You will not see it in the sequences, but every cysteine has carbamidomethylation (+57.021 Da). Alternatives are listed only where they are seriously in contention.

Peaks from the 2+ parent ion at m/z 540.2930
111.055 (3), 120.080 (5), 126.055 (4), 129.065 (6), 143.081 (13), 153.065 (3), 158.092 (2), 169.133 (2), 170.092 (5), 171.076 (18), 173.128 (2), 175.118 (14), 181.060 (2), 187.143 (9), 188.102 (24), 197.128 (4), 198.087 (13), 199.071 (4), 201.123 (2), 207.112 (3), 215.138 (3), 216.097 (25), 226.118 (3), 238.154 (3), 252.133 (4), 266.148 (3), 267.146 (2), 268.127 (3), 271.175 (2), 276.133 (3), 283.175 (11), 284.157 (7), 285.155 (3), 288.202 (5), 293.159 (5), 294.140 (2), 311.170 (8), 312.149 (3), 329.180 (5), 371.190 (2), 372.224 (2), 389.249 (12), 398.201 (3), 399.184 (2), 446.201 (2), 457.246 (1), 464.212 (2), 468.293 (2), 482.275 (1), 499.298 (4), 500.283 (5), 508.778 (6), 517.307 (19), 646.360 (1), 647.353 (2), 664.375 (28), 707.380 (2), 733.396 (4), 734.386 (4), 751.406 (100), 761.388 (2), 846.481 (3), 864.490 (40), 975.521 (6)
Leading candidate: NTLSFQTLR (0.99)
PTMs: none | Chemical formula: C47H78N14O15 | Calculated mass: 1078.5771 Da | Explained intensity: 73% | Bonds covered: 7 of 8 | Protein match: Interleukin-1 receptor type 2 (IL1R2, P27930) | Location: 330-338 | Taxon: Homo sapiens | Measured neutral mass: 1078.571 Da | Residues the ladder does not order: N1-T2
Peaks accounted for:
  120.080 imm F
  158.092 y1-NH3
  173.128 internal LS-CO
  175.118 y1
  187.143 internal TL-CO
  188.102 a2
  197.128 internal TL-H2O
  198.087 b2-H2O
  199.071 b2-NH3
  201.123 internal LS
  215.138 internal TL
  216.097 b2
  271.175 y2-NH3
  276.133 internal FQ
  288.202 y2
  311.170 b3-H2O
  329.180 b3
  372.224 y3-NH3
  389.249 y3
  398.201 b4-H2O
  399.184 b4-NH3
  464.212 internal SFQT
  499.298 y4-H2O
  500.283 y4-NH3
  517.307 y4
  646.360 y5-H2O
  647.353 y5-NH3
  664.375 y5
  733.396 y6-H2O
  734.386 y6-NH3
  751.406 y6
  846.481 y7-H2O
  864.490 y7

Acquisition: Species: Homo sapiens. The technique used to fragment the peptides was HCD.